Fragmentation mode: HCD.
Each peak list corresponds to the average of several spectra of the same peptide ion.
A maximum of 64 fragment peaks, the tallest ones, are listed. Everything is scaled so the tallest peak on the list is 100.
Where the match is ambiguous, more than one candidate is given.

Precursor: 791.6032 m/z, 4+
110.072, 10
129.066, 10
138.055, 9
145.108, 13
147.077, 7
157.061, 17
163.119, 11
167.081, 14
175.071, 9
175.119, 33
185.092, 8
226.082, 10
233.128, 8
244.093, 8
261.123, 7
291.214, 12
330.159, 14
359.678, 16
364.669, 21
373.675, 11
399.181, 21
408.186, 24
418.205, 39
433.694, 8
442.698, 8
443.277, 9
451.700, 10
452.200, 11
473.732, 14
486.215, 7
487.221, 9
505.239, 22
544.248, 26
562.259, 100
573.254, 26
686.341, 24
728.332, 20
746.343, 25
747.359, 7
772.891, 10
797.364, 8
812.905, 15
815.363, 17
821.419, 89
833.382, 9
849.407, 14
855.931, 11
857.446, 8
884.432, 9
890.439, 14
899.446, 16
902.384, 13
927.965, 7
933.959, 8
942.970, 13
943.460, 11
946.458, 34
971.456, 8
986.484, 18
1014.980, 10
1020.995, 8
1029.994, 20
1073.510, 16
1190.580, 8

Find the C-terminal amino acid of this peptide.
It is arginine (R).

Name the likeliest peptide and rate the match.
(+144.10)-ASDSGPSSSSSSSSS(+79.97)PPRTPFPYITC(+57.02)HR
Confidence: 0.95

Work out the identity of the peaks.
110.072,Imm-H
145.108,intact tag
147.077,internal SS-CO
157.061,internal SS-H2O
167.081,internal PS-H2O
175.071,internal SS
175.119,y1
185.092,internal PS
233.128,internal PY-CO
261.123,internal PY
408.186,internal FPY
418.205,b3
473.732,y7^2
487.221,b4-H2O
505.239,b4
544.248,b5-H2O
562.259,b5
573.254,y4
686.341,y5
728.332,b7-H2O
746.343,b7
772.891,y12^2
812.905,y13-NH3^2
815.363,b8-H2O
821.419,y13^2
833.382,b8
849.407,y6
855.931,y14-H3PO4^2
899.446,y15-H3PO4^2
942.970,y16-H3PO4^2
943.460,y16-H3PO4^2 isotope
946.458,y7
986.484,y17-H3PO4^2
1029.994,y18-H3PO4^2
1073.510,y19-H3PO4^2
1190.580,y9

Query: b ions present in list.
b3, b4, b5, b7 and b8.

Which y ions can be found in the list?
y1, y4, y5, y6, y7, y9, y12 and y13.

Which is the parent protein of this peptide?
Drebrin (Dbn1, Q9QXS6), residues 330 to 357.